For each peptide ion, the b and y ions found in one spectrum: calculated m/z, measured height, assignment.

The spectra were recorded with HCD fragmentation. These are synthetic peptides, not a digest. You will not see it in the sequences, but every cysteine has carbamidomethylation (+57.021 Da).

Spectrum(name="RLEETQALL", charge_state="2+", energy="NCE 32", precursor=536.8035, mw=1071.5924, mzs=[132.10, 245.19, 270.19, 315.17, 379.20, 399.24, 414.71, 528.28, 629.33, 757.38, 828.42, 941.51], intensities=[100, 120, 10, 60, 60, 40, 70, 140, 130, 470, 1000, 160], ion=["y1", "y2", "b2", "b5^2+", "b6^2+", "b3", "b7^2+", "b4", "b5", "b6", "b7", "b8"])

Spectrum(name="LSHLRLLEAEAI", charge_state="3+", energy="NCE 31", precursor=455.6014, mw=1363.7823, mzs=[132.10, 201.12, 203.14, 338.18, 360.73, 451.27, 481.79, 517.31, 581.83, 582.84, 607.37, 617.35, 720.45, 833.54, 962.58, 1033.62, 1162.66], intensities=[960, 60, 220, 180, 90, 130, 800, 1000, 710, 80, 60, 180, 80, 150, 200, 240, 160], ion=["y1", "b2", "y2", "b3", "b6^2+", "b4", "b8^2+", "b9^2+", "b10^2+", "y10^2+", "b5", "b11^2+", "b6", "b7", "b8", "b9", "b10"])

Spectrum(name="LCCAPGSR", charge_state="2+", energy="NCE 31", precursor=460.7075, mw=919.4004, mzs=[175.12, 274.12, 404.17, 416.23, 434.15, 487.26, 647.29, 807.32], intensities=[140, 210, 100, 480, 30, 340, 1000, 210], ion=["y1", "b2", "y7^2+", "y4", "b3", "y5", "y6", "y7"])

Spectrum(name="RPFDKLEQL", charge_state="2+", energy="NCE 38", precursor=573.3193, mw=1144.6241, mzs=[132.10, 254.16, 260.16, 379.22, 401.23, 443.74, 507.77, 516.26, 644.35, 757.44, 886.48, 1014.54], intensities=[120, 80, 40, 90, 90, 100, 50, 1000, 410, 210, 290, 30], ion=["y1", "b2", "y2", "b6^2+", "b3", "b7^2+", "b8^2+", "b4", "b5", "b6", "b7", "b8"])

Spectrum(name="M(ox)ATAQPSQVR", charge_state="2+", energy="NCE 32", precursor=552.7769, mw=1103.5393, mzs=[175.12, 219.08, 320.13, 586.33, 714.39, 785.43, 886.47, 957.51], intensities=[70, 450, 90, 1000, 250, 380, 420, 60], ion=["y1", "b2", "b3", "y5", "y6", "y7", "y8", "y9"])

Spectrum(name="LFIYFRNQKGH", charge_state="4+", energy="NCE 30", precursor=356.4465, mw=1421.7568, mzs=[156.08, 213.10, 261.16, 341.19, 350.51, 370.20, 443.74, 525.27, 581.81, 583.29, 739.40, 886.46], intensities=[590, 380, 100, 50, 40, 40, 280, 1000, 150, 30, 40, 40], ion=["y1", "y2", "b2", "y3", "y8^3+", "y6^2+", "y7^2+", "y8^2+", "y9^2+", "y5", "y6", "y7"])

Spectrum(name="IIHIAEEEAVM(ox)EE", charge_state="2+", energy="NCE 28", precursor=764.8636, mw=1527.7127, mzs=[148.06, 364.23, 424.14, 477.32, 503.76, 523.21, 548.36, 553.30, 594.24, 626.82, 677.40, 806.44, 935.48, 1006.52, 1105.59, 1252.62], intensities=[240, 310, 830, 210, 230, 150, 140, 120, 60, 120, 190, 260, 450, 1000, 730, 200], ion=["y1", "b3", "y3", "b4", "b9^2+", "y4", "b5", "b10^2+", "y5", "b11^2+", "b6", "b7", "b8", "b9", "b10", "b11"])

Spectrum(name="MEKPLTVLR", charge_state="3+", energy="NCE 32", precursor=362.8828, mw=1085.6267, mzs=[175.12, 194.14, 261.09, 288.20, 349.73, 387.27, 389.19, 413.78, 486.24, 488.32, 599.32, 601.40, 698.46], intensities=[460, 10, 40, 510, 150, 520, 10, 30, 20, 760, 20, 220, 1000], ion=["y1", "y3^2+", "b2", "y2", "y6^2+", "y3", "b3", "y7^2+", "b4", "y4", "b5", "y5", "y6"])

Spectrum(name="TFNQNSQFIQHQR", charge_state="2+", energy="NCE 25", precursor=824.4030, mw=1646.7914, mzs=[175.12, 303.18, 440.24, 568.30, 643.32, 681.38, 700.34, 828.45, 956.51, 1043.54, 1157.58], intensities=[167, 333, 500, 667, 167, 333, 1000, 333, 167, 333, 500], ion=["y1", "y2", "y3", "y4", "y10^2+", "y5", "y11^2+", "y6", "y7", "y8", "y9"])

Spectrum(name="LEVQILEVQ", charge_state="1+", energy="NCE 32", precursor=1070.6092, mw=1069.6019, mzs=[147.08, 243.13, 246.14, 342.20, 375.19, 470.26, 488.27, 583.34, 601.36, 696.43, 825.47, 924.54], intensities=[140, 1000, 180, 560, 20, 940, 40, 610, 20, 140, 100, 20], ion=["y1", "b2", "y2", "b3", "y3", "b4", "y4", "b5", "y5", "b6", "b7", "b8"])

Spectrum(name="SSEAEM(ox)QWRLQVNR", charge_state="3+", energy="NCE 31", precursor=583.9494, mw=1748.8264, mzs=[175.07, 175.12, 289.16, 304.11, 375.15, 388.23, 393.24, 486.28, 504.19, 516.29, 550.31, 623.83, 629.37, 688.35, 723.87, 788.39, 831.90], intensities=[320, 100, 20, 110, 40, 60, 190, 250, 10, 70, 210, 370, 80, 500, 1000, 600, 80], ion=["b2", "y1", "y2", "b3", "b4", "y3", "y6^2+", "y7^2+", "b5", "y4", "y8^2+", "y9^2+", "y5", "y10^2+", "y11^2+", "y12^2+", "y13^2+"])

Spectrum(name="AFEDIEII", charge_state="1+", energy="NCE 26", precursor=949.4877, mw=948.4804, mzs=[219.11, 348.16, 463.18, 576.27, 705.31, 818.39], intensities=[150, 110, 640, 470, 1000, 380], ion=["b2", "b3", "b4", "b5", "b6", "b7"])